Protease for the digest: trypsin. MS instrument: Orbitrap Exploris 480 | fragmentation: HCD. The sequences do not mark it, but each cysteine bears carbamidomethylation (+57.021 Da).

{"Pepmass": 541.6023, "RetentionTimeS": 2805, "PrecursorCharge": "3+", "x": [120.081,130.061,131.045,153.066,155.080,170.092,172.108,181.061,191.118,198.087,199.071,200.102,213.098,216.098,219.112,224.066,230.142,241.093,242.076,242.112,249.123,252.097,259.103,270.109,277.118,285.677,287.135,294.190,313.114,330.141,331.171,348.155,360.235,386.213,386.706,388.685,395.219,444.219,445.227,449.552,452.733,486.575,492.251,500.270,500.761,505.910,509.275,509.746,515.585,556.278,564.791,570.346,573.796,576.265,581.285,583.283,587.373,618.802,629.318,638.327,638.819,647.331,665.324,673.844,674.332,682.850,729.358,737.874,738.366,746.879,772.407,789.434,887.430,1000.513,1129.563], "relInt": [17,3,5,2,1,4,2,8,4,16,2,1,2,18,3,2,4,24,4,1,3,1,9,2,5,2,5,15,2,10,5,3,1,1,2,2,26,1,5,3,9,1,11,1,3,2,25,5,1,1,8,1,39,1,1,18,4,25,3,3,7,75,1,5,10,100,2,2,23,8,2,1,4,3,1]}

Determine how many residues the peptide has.
Peptide length = 14 residues.

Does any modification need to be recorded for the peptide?
Yes, the peptide carries carbamylation on the N-terminus.

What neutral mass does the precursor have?
1621.785 Da, i.e. (m/z − 1.00728) × 3.

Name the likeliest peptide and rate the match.
[Carbamyl]-SQAFELDSDARRGK - 90%

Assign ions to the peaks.
360.235: y3
587.373: y5
294.190: y5 2+
789.434: y7
395.219: y7 2+
452.733: y8 2+
509.275: y9 2+
573.796: y10 2+
647.331: y11 2+
682.850: y12 2+
746.879: y13 2+
131.045: b1
259.103: b2
330.141: b3
172.108: y3-NH3 2+
570.346: y5-NH3
285.677: y5-NH3 2+
772.407: y7-NH3
386.213: y7-H2O 2+
386.706: y7-NH3 2+
887.430: y8-NH3
444.219: y8-NH3 2+
1000.513: y9-NH3
500.270: y9-H2O 2+
500.761: y9-NH3 2+
1129.563: y10-NH3
564.791: y10-H2O 2+
638.327: y11-H2O 2+
638.819: y11-NH3 2+
673.844: y12-H2O 2+
674.332: y12-NH3 2+
737.874: y13-H2O 2+
738.366: y13-NH3 2+
241.093: b2-H2O
242.076: b2-NH3
313.114: b3-NH3
191.118: int. AF-CO
200.102: int. QA
219.112: int. AF
249.123: int. FE-CO
277.118: int. FE
348.155: int. AFE
120.081: immonium F

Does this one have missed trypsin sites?
2, after R11 and R12.

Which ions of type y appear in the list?
y3, y5, y7, y8, y9, y10, y11, y12 and y13.

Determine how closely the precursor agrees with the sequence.
The calculated m/z is 541.6009, so the error is +2.6 ppm.

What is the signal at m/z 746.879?
Ion y13 2+ is the peak at m/z 746.879: the last 13 residues (QAFELDSDARRGK), charge 2+.